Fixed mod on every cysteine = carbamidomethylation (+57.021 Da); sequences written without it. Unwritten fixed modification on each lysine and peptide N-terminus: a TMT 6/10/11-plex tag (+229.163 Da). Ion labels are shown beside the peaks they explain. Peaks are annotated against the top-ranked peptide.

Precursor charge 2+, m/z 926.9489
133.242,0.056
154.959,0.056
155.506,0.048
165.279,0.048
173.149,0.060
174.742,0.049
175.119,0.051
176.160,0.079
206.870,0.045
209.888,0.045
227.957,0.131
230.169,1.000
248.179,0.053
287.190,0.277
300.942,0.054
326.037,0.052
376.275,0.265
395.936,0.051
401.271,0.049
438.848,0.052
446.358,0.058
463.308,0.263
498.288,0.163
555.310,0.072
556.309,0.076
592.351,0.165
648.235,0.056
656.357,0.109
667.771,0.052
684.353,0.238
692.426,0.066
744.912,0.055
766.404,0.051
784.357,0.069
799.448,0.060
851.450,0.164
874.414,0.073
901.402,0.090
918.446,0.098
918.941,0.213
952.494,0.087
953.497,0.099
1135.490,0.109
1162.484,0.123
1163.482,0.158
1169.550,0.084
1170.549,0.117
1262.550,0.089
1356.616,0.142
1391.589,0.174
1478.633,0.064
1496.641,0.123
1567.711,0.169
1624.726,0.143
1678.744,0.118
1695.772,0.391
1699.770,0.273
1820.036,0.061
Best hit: no reliable match
Observed mass: 1851.883 Da

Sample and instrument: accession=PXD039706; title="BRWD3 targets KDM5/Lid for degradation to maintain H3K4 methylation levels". Derived from Drosophila melanogaster. Digestion was done with trypsin. The instrument was Orbitrap Fusion, and the fragmentation method was HCD.